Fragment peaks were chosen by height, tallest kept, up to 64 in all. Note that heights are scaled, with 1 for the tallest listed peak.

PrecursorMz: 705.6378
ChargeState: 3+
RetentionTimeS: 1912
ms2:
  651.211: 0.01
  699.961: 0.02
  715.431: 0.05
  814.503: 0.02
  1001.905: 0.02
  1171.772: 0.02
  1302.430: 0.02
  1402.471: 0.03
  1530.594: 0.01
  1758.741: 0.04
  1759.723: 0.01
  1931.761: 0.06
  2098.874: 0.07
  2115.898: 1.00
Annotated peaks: 715.431 y6, 814.503 y7 +V, 699.961 precursor-NH3³⁺
Proposed peptides:
1. LAGDPC(+57.02)NAYGNDVEVLNLK, carrying an iron(III) ion in place of three protons (+52.911 Da) at an undetermined site, probability 0.40
2. something unlisted, probability 0.60
Observed mass: 2113.892 Da

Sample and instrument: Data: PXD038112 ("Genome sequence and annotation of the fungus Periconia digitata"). Organism: Periconia digitata. Sample details: strain: Y3 (CNCM I-4278); material: mycelium. Protein digestion was performed with trypsin. The mass spectrometer used for acquisition was timsTOF Pro.